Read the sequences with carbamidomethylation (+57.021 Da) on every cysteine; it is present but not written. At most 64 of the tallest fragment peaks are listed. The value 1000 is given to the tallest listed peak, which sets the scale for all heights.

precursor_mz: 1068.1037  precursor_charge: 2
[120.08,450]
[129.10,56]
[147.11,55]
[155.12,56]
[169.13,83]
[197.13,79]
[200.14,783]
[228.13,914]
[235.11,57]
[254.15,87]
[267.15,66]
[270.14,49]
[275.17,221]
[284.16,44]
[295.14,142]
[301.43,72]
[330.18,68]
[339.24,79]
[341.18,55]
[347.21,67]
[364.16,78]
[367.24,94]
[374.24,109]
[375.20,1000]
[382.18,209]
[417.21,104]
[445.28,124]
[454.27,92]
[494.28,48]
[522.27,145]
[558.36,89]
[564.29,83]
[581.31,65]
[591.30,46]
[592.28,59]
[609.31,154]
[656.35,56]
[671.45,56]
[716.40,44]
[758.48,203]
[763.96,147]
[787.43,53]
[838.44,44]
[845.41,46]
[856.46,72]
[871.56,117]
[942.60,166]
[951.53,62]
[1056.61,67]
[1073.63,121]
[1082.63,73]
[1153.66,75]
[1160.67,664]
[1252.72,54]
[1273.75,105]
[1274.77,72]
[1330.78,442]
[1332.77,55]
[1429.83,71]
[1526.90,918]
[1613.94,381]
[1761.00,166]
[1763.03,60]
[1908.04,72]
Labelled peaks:
120.08 imm(F)
129.10 y1-H2O
147.11 y1
169.13 int(PV-CO)
197.13 int(PV)
200.14 a2
228.13 b2
235.11 int(FS)
254.15 int(PVG)
267.15 int(FF-CO)
275.17 y3
284.16 int(SPV)
295.14 int(FF)
341.18 int(SPVG)
347.21 a3
364.16 int(FFS-H2O)
367.24 int(PVGI)
374.24 y4
375.20 b3
382.18 int(FFS)
445.28 y5
454.27 int(PVGIS)
494.28 a4
522.27 b4
558.36 y6
581.31 a5
591.30 b5-H2O
592.28 b5-NH3
609.31 b5
671.45 y7
758.48 y8
763.96 y16++
787.43 b7-H2O
845.41 b8-NH3
871.56 y9
942.60 y10
1056.61 y11-NH3
1073.63 y11
1160.67 y12
1273.75 y13
1330.78 y14
1429.83 y15
1526.90 y16
1613.94 y17
1761.00 y18
1908.04 y19
Best candidate: NIFFSPVGISMALSLLAVGAK [99%]
Modifications: none | Molecular formula: C100H163N23O26S | Calculated monoisotopic mass: 2134.1860 Da | Cleavages seen: 18 of 20 | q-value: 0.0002 | Precursor neutral mass: 2134.193 Da

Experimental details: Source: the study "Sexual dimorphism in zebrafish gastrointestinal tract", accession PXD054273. Origin (species): Danio rerio. Recorded for this sample: material: gastrointestinal tract. Protein digestion was performed with trypsin. Fragmentation by HCD; spectra measured on Q Exactive HF.